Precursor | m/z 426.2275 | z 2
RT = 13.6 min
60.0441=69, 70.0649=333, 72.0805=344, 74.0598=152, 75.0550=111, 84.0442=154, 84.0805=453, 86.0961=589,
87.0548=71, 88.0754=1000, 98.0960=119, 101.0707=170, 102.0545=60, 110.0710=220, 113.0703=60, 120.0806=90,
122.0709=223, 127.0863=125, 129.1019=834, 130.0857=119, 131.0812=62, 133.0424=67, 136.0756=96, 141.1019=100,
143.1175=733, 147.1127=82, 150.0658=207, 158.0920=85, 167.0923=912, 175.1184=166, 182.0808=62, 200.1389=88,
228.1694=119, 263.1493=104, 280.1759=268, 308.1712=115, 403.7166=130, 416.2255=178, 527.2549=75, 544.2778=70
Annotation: 175.1184 is y1, 416.2255 is y4, 544.2778 is y5, 308.1712 is b2, 158.0920 is y1-17, 527.2549 is y5-17, 167.0923 is a1, 280.1759 is a2, 60.0441 is imm S, 70.0649 is imm P, 84.0442 is imm Q-17, 86.0961 is imm L/I, 101.0707 is imm Q, 110.0710 is imm H
Possible peptides:
- [Carbamidomethyl]-HLQPSGR (very low)
- H[Carbamidomethyl]LQPSGR (very low)
Too few site-determining ions to place the modification firmly.
Observed mass: 850.440 Da

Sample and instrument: The peptides result from digestion with trypsin. Precursor fragmentation: HCD.